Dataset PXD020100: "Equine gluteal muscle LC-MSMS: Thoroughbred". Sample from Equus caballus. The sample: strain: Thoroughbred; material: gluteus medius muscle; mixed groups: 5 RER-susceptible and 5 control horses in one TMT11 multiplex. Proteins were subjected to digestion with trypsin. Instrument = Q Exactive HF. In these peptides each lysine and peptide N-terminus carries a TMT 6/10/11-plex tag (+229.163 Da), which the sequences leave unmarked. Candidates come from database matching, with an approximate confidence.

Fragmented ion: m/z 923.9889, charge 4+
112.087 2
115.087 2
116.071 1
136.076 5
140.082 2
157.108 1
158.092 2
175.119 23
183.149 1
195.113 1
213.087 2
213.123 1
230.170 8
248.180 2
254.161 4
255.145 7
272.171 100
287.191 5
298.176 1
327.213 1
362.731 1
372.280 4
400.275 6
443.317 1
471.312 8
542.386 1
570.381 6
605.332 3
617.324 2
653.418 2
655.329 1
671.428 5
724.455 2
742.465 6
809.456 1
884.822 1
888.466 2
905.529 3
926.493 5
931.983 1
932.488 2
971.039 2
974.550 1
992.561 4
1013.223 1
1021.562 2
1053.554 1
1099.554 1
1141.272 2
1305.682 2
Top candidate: GIAVTAYSPLGSPDRPWAKPEDPSLLEDPR
ID confidence: probable
Not ruled out: none close
Chemical formula: C161[13C]8H264N40[15N]2O50
Error: -9.5 ppm
Share of listed intensity explained: 88%
Bonds covered: 13 of 29
Precursor neutral mass: 3691.926 Da
Assignments:
y2	272.171
y1	175.119
b3	471.312
cleaved tag	230.170
y2-NH3	255.145
b4	570.381
b6	742.465
b2	400.275
immonium Y	136.076
b5	671.428
y8	926.493
b1	287.191
a2	372.280
y2-H2O	254.161
b8	992.561
b7	905.529
y1-NH3	158.092
b28+++	1141.272
b5-H2O	653.418
internal PD	213.087
immonium R-NH3	112.087
y14-H2O++	932.488
b6-H2O	724.455
y1-H2O	157.108
b19+++	809.456
a4	542.386
internal PSLLED	655.329
b21+++	884.822
b8-H2O	974.550
internal SPL	298.176
a3	443.317